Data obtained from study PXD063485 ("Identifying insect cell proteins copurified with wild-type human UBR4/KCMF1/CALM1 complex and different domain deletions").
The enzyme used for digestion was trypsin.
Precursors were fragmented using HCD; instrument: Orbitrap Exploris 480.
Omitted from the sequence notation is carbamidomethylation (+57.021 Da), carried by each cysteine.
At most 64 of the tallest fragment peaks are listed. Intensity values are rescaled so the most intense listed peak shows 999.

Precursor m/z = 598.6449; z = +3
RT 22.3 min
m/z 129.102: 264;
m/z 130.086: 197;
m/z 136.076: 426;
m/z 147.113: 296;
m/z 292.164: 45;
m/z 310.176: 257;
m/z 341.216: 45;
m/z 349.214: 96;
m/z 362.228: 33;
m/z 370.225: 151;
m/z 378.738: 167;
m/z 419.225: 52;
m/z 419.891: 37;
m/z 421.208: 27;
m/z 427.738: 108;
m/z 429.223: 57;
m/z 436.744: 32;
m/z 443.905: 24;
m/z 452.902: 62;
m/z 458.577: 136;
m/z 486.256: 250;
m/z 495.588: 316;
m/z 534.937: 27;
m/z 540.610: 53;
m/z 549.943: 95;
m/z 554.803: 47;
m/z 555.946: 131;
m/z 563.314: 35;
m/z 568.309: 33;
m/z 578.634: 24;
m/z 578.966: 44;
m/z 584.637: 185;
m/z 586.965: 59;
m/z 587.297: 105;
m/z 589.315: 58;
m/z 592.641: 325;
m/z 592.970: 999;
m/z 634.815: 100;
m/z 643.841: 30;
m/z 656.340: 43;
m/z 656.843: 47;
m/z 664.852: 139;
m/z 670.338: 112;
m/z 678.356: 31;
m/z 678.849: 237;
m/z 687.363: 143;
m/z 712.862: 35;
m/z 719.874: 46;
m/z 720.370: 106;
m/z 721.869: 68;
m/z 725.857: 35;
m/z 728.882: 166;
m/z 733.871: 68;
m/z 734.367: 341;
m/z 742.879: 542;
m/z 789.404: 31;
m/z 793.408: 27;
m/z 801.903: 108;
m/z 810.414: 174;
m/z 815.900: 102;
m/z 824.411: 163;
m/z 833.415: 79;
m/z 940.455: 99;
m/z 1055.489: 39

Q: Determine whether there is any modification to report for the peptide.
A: None to report.

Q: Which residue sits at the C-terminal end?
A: It is lysine (K).

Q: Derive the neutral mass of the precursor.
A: 1792.913 Da; that is (m/z − 1.00728) times 3.

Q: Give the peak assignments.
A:
| m/z | ion |
|---|---|
| 592.97 | parent-NH3 3+ |
| 742.88 | b14 2+ |
| 136.08 | imm Y |
| 734.37 | b14-NH3 2+ |
| 592.64 | parent-H2O 3+ |
| 147.11 | y1 |
| 129.10 | y1-H2O |
| 310.18 | y2 |
| 678.85 | b13 2+ |
| 130.09 | y1-NH3 |
| 824.41 | b15 2+ |
| 670.34 | b13-NH3 2+ |
| 427.74 | b8 2+ |
| 815.90 | b15-NH3 2+ |
| 940.46 | y8 |
| 733.87 | b14-H2O 2+ |
| 419.23 | b8-NH3 2+ |
| 554.80 | b11-NH3 2+ |
| 292.16 | y2-H2O |
| 1055.49 | y9 |
| 712.86 | y12 2+ |
| 563.31 | b11 2+ |
| 421.21 | y3-NH3 |

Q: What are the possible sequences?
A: AAARRGRDSLACAQYK [99%]

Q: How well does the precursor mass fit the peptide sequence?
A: The m/z should be 598.6444 in theory, so the error is +0.8 ppm.

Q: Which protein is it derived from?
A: Longitudinals lacking protein, isoforms F/I/K/T-like isoform X4 (LOC113498135, A0A7E5VZX1), residues 317 to 332.

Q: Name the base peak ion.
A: The peak at m/z 592.970 is parent-NH3 3+: the whole peptide after loss of ammonia.